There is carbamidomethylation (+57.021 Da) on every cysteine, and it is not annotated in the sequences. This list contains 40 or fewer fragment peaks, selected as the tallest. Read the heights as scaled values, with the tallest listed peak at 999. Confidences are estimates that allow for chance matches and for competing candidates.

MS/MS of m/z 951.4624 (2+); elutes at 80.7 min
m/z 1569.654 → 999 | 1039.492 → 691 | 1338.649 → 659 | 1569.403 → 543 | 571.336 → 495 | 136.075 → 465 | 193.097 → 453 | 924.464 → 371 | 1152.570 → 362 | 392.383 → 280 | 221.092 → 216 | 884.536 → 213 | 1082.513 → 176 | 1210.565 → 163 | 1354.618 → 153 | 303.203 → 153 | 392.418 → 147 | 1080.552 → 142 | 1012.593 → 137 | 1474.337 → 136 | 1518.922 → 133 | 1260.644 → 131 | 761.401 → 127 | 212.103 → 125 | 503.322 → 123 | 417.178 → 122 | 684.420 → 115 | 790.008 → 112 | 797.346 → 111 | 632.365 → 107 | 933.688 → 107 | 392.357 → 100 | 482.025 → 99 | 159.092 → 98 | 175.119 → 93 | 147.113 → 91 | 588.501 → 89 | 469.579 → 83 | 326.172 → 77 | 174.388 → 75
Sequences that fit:
  GYITEWLDYEESLGVK, 0.99
Error: +0.4 ppm
Explained intensity: 45%
Cleavages seen: 10 of 15
Neutral mass: 1900.910 Da
Marked peaks: imm. Y = 136.075, y1 = 147.113, imm. W = 159.092, a2 = 193.097, b2 = 221.092, y3 = 303.203, internal TEW = 417.178, y5 = 503.322, y6 = 632.365, y7 = 761.401, y8 = 924.464, y9 = 1039.492, y10 = 1152.570, y11 = 1338.649

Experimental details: The sample was taken from Schistosoma mansoni. Experimental condition: material: esophageal fragment; time: adult, 45 days after mouse infection. Proteolysis was carried out with trypsin.